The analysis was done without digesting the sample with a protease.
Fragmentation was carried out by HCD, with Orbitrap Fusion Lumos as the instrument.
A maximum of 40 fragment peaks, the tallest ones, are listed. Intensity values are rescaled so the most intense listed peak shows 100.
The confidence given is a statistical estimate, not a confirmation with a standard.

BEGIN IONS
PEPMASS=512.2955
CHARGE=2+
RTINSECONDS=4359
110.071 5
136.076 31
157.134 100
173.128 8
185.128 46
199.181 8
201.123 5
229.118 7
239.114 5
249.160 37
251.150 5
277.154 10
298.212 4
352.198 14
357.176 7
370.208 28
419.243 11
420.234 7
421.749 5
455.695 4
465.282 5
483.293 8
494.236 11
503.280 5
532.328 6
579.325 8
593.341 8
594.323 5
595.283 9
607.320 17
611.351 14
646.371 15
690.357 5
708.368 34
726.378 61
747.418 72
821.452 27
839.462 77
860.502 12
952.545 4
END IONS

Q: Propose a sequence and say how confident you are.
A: ALLDQLHTL
How sure: 98%
Runners-up: none

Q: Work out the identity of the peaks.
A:
ion	m/z
y3	370.208
y4	483.293
y5	611.351
y6	726.378
y7	839.462
y7++	420.234
y8	952.545
b2	185.128
b3	298.212
y3-H2O	352.198
y4-H2O	465.282
y5-H2O	593.341
y5-NH3	594.323
y6-H2O	708.368
y7-H2O	821.452
a2	157.134
int LD-CO	201.123
int LD	229.118
int HT	239.114
int LH	251.150
int LDQ	357.176
int DQLH	494.236
Imm-H	110.071

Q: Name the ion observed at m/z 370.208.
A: Assignment for m/z 370.208: y3, i.e. the last 3 residues (HTL), charge 1+.

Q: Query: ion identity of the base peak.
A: The annotation at m/z 157.134 is a2, which stands for the first 2 residues (AL), charge 1+, minus CO.

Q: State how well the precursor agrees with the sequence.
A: The computed m/z is 512.2953; the error is therefore +0.4 ppm.

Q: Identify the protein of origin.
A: Nuclear receptor coactivator 3 (NCOA3, Q9Y6Q9), residues 1052 to 1060.